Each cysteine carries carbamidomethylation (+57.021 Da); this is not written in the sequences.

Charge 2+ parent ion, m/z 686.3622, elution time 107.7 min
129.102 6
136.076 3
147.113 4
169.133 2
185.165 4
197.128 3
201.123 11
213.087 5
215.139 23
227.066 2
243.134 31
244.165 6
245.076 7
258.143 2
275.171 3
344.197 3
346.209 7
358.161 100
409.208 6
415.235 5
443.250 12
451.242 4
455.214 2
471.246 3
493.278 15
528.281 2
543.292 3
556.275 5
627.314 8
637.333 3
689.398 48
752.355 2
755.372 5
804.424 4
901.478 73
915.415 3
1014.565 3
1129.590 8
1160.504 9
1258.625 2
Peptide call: IEDIPDPVFAQK
Estimated confidence: high
Elemental formula: C63H98N14O20
Monoisotopic mass: 1370.7082 Da
Mass error: +1.2 ppm
Share of listed intensity explained: 90%
Bond coverage: 10 of 11
Precursor neutral mass: 1370.710 Da
Interpreted peaks: 358.161 = b3; 901.478 = y8; 689.398 = y6; 243.134 = b2; 215.139 = a2; 493.278 = y4; 443.250 = a4; 1129.590 = y10; 627.314 = PDPVFA internal; 245.076 = ED internal; 346.209 = y3; 409.208 = PDPV internal; 129.102 = y1-H2O; 213.087 = PD internal; 415.235 = PVFA internal; 556.275 = PDPVF internal; 451.242 = y8(2+); 147.113 = y1; 804.424 = y7; 1014.565 = y9; 543.292 = PVFAQ internal; 344.197 = PVF internal; 275.171 = y2; 471.246 = b4; 197.128 = PV internal; 1258.625 = y11; 258.143 = y2-NH3; 455.214 = EDIP internal; 169.133 = PV-CO internal; 227.066 = ED-H2O internal
Probably co-isolated: VLGGMYDGIEYR [z=2] - 637.333 = y5; 752.355 = y6; 915.415 = y7; 1160.504 = y10

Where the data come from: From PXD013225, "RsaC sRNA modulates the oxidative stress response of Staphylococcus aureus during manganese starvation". Sample species: Staphylococcus aureus. The sample: material: cytoplasmic proteins; method: label-free nanoLC-MS/MS. Digest: trypsin.